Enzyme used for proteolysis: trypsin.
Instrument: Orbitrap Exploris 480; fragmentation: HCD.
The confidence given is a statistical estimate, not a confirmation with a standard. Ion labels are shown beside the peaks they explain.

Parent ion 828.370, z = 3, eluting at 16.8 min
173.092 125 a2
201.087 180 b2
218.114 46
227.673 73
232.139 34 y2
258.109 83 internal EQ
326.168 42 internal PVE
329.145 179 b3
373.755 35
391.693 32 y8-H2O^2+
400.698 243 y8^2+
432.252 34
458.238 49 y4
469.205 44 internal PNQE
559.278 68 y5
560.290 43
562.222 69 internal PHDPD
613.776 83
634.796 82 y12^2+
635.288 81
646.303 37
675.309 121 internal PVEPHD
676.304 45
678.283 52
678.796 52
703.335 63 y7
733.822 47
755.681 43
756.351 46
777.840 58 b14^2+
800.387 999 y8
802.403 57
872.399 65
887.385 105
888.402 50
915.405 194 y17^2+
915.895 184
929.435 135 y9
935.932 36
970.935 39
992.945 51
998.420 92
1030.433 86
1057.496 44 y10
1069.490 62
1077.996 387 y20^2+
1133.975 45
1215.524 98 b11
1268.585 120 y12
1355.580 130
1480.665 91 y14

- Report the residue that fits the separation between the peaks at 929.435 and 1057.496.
  It works out to 128.061, which fits glutamine (Q) (residue mass 128.059).

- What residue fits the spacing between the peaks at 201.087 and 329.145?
  With a residue mass of 128.059, glutamine (Q) matches the gap of 128.058.

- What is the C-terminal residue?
  Arginine (R)

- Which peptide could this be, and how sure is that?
  AEQPVEPHDPDPNQEPGSTPEGR (prob. 99%)

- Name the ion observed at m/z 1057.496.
  For m/z 1057.496, the assignment is y10: the last 10 residues (QEPGSTPEGR), charge 1+.

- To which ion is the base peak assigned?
  The peak at m/z 800.387 belongs to y8, i.e. the last 8 residues (PGSTPEGR), charge 1+.

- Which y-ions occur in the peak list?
  y2, y4, y5, y7, y8, y9, y10, y12, y14, y17 and y20.

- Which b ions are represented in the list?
  b2, b3, b11 and b14.